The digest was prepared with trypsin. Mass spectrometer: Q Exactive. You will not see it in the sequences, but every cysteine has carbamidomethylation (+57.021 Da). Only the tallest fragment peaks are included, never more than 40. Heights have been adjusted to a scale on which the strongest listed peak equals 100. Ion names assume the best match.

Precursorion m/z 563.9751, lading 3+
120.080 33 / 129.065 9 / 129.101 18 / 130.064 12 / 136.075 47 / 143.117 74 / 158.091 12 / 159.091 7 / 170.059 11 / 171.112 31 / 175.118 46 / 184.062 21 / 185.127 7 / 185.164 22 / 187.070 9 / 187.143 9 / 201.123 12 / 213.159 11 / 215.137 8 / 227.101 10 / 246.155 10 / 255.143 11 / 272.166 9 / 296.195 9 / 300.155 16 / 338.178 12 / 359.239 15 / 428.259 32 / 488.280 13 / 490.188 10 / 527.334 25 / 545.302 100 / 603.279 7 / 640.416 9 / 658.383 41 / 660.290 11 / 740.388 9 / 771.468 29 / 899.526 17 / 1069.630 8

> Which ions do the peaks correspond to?
y1 at 175.118, y2 at 246.155, y3 at 359.239, y4 at 488.280, y5 at 545.302, y6 at 658.383, y7 at 771.468, y8 at 899.526, y10 at 1069.630, b2 at 171.112, b3 at 300.155, y1-NH3 at 158.091, b6-H2O at 603.279, b7-H2O at 660.290, a2 at 143.117, int. IA at 185.127, int. EG at 187.070, immonium Y at 136.075

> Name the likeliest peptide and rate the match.
GIEGTYGIQLLGEIAR
Est. probability: 99%
Could also be: none close

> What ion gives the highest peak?
m/z 545.302 represents y5, namely the last 5 residues (GEIAR), charge 1+.

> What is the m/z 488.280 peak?
m/z 488.280 is y4: the last 4 residues (EIAR), charge 1+.

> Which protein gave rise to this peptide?
Peptidase M48 domain-containing protein (NITMOv2_1069, A0A0K2G986), residues 161 to 176.

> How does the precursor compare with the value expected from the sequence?
Calculated m/z: 563.9772; error: -3.7 ppm.